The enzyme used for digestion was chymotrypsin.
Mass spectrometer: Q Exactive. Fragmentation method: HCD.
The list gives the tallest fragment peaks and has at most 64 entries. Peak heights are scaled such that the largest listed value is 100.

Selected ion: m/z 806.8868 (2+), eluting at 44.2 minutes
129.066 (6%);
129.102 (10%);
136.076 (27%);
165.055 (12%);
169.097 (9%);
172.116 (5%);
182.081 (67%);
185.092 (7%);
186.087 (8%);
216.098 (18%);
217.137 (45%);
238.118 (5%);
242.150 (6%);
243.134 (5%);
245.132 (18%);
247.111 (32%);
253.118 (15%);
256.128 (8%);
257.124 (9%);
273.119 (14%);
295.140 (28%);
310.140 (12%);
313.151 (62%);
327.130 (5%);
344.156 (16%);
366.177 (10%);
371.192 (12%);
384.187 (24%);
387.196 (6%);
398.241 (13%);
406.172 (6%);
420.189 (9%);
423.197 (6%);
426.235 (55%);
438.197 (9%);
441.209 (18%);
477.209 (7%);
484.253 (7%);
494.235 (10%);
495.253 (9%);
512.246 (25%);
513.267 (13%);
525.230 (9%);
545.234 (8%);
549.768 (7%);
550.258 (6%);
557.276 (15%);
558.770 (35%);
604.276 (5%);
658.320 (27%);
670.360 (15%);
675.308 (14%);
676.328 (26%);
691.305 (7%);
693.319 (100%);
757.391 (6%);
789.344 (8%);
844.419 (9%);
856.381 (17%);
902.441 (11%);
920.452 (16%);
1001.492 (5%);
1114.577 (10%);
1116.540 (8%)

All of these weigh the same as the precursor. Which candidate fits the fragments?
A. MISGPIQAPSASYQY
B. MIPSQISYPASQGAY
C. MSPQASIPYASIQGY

Choose B, MIPSQISYPASQGAY.

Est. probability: 99%
Fragment matches:
136.076  immonium Y
182.081  y1
217.137  a2
238.118  int. PAS-18
245.132  b2
253.118  y2
256.128  int. PAS
257.124  int. QGA
273.119  int. SQG
295.140  int. PSQ-18
310.140  y3
313.151  int. PSQ
344.156  int. ASQG
384.187  int. PASQ
420.189  y4-18
426.235  int. IPSQ
438.197  y4
441.209  int. PASQG
512.246  int. PASQGA
513.267  int. PSQIS
525.230  y5
557.276  b5
670.360  b6
675.308  y7-18
676.328  int. PSQISY
693.319  y7
757.391  b7
856.381  y8
902.441  b8-18
920.452  b8